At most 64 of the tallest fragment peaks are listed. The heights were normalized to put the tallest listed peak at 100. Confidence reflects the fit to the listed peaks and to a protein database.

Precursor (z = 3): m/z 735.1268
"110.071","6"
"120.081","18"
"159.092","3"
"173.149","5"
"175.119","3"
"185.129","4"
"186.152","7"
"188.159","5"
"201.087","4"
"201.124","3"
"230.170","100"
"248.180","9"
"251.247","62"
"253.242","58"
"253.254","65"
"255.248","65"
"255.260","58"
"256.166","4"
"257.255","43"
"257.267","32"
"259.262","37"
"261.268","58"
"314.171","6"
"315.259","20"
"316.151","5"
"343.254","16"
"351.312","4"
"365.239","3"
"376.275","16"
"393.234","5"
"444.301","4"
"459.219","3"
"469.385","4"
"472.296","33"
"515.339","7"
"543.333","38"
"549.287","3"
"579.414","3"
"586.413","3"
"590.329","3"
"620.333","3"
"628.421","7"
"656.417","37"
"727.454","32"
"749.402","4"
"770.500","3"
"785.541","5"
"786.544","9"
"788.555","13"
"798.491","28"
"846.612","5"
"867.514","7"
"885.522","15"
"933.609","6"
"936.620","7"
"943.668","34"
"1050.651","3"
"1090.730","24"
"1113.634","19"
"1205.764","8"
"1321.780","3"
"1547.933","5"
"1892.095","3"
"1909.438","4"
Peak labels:
376.275  y1+
846.612  y3+
943.668  y4+
1090.730  y5+
1205.764  y6+
343.254  b1+
472.296  b2+
543.333  b3+
656.417  b4+
727.454  b5+
798.491  b6+
885.522  b7+
1113.634  b9+
867.514  b7-H2O+
315.259  a1+
444.301  a2+
515.339  a3+
628.421  a4+
770.500  a6+
256.166  int ALA
314.171  int EAL
316.151  int SID
120.081  immonium F
230.170  intact tag
Match: (+229.16)-IEALAASIDFPLK(+229.16)K(+229.16) [0.99]
PTMs: a TMT 6/10/11-plex tag on the N-terminus, a TMT 6/10/11-plex tag on K13 and a TMT 6/10/11-plex tag on K14 | Mass error: -0.5 ppm | Bonds covered: 12 of 13 | Order taken from the database: L12-K13

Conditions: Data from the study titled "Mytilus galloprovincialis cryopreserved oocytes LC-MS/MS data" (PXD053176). Species of origin: Mytilus galloprovincialis. Sample details: material: oocytes; multiplexed conditions: seawater control, DMSO 1.5 M, ethylene glycol 1.5 M, each cryoprotectant with flash freezing or monitored slow freezing; fraction: 7. The protein sample was treated with trypsin for digestion. For these measurements the instrument was LTQ Orbitrap Elite.